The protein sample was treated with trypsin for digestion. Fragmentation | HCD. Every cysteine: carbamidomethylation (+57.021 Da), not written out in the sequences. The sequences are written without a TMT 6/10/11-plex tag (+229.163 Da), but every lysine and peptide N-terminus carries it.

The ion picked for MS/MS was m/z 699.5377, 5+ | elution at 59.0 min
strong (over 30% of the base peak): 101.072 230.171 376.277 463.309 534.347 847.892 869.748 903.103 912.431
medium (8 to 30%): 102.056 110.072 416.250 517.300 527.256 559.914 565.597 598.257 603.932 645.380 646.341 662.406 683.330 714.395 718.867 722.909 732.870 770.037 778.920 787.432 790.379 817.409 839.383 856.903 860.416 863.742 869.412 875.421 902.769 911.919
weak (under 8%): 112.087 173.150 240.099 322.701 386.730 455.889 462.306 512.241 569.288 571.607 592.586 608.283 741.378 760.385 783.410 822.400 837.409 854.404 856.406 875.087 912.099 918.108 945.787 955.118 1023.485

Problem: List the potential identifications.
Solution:
* WTEGGGHS[Phospho]REGVDDQESLRPSNQQASK | 99%

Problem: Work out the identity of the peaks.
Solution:
101.072	imm Q
102.056	imm E
110.072	imm H
112.087	imm R-NH3
230.171	cleaved tag
322.701	y4-H2O 2+
376.277	y1
386.730	y5-H2O 2+
416.250	b1
463.309	y2
517.300	b2
534.347	y3
559.914	b13 3+
598.257	b14 3+
645.380	y4-NH3
646.341	b3
662.406	y4
683.330	b11-H3PO4 2+
714.395	y11-NH3 2+
722.909	y11 2+
732.870	b12-H3PO4 2+
760.385	b5
778.920	y12-NH3 2+
787.432	y12 2+
790.379	b13-H3PO4 2+
817.409	b6
847.892	b14-H3PO4 2+
911.919	b15-H3PO4 2+
912.099	y22 3+
1023.485	b8-H3PO4